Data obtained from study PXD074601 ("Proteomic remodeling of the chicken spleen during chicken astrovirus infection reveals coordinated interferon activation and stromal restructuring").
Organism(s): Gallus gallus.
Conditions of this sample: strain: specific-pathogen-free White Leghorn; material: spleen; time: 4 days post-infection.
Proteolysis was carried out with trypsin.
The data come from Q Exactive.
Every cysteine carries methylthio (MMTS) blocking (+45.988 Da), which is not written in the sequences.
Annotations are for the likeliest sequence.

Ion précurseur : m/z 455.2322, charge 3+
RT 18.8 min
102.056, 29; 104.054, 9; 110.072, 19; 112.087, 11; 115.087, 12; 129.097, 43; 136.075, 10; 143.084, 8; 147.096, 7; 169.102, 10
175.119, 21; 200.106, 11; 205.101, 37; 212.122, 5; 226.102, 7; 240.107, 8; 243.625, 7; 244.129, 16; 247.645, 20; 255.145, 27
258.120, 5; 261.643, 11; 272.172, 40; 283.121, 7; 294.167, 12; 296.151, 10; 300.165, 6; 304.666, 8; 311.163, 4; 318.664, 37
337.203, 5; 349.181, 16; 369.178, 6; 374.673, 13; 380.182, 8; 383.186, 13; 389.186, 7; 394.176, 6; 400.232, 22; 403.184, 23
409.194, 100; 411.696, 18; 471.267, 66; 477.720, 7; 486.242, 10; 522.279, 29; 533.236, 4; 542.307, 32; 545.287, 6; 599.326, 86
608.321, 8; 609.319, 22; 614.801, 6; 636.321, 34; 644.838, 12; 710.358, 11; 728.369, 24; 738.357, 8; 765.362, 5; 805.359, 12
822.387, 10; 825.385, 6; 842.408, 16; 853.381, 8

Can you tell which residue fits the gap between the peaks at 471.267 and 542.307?
The gap comes to 71.040. The residue that fits is alanine (A), residue mass 71.037.

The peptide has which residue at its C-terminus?
Arginine, R.

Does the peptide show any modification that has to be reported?
No modifications to list.

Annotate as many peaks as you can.
175.119 = y1; 272.172 = y2; 400.232 = y3; 471.267 = y4; 542.307 = y5; 599.326 = y6; 300.165 = y6^2; 728.369 = y7; 842.408 = y8; 294.167 = b2; 409.194 = b3; 205.101 = b3^2; 522.279 = b4; 261.643 = b4^2; 636.321 = b5; 318.664 = b5^2; 765.362 = b6; 383.186 = b6^2; 822.387 = b7; 411.696 = b7^2; 255.145 = y2-NH3; 710.358 = y7-H2O; 825.385 = y8-NH3; 374.673 = b6-NH3^2; 805.359 = b7-NH3; 403.184 = b7-NH3^2; 102.056 = immonium E; 110.072 = immonium H; 112.087 = immonium R-NH3

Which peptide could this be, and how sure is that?
RHDINEGAAQPR
Estimated confidence: 99%

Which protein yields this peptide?
EF hand-containing protein 1 (Q49B65), residues 61 to 72.

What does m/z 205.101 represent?
The ion b3^2 accounts for m/z 205.101: the first 3 residues (RHD), charge 2+.

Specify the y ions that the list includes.
y1, y2, y3, y4, y5, y6, y7 and y8.